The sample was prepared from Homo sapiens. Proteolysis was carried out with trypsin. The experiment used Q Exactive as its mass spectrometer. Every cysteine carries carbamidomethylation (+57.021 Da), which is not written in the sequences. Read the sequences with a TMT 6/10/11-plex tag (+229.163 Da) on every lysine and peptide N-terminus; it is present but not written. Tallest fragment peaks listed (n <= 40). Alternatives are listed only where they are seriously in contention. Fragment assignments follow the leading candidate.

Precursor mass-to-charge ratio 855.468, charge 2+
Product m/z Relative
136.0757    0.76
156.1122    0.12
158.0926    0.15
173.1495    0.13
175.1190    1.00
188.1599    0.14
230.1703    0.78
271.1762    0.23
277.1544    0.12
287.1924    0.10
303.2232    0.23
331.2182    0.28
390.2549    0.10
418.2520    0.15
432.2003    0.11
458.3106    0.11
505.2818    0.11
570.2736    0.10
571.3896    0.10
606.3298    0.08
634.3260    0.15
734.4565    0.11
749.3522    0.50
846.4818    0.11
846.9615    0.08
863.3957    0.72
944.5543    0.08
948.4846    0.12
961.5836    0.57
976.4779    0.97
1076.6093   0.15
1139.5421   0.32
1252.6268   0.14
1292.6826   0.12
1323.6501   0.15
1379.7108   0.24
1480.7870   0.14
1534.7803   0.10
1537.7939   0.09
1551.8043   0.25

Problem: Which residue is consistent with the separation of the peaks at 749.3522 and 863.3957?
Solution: Gap of 114.0435 observed, consistent with residue mass 114.0429 for asparagine (N).

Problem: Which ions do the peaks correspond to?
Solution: 136.0757 is imm. Y, 158.0926 is y1-NH3, 175.1190 is y1, 230.1703 is tag ion, 271.1762 is y2-NH3, 277.1544 is int LY, 303.2232 is a1, 331.2182 is b1, 390.2549 is a2, 418.2520 is b2, 458.3106 is y4, 505.2818 is b3, 571.3896 is y5, 606.3298 is a4, 634.3260 is b4, 734.4565 is y6, 749.3522 is b5, 846.9615 is parent-NH3²⁺, 863.3957 is b6, 944.5543 is y8-NH3, 948.4846 is a7, 961.5836 is y8, 976.4779 is b7, 1076.6093 is y9, 1139.5421 is b8, 1252.6268 is b9, 1292.6826 is y11, 1379.7108 is y12

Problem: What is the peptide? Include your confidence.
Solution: TSSEDNLYLAVLR
Reliability: 0.99

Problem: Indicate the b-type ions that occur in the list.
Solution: b1, b2, b3, b4, b5, b6, b7, b8 and b9.

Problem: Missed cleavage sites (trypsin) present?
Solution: Missed cleavages: none.

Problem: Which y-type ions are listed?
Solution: y1, y4, y5, y6, y8, y9, y11 and y12.

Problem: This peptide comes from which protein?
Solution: Isoform 4 of Plectin (PLEC, Q15149-4), residues 19 to 31.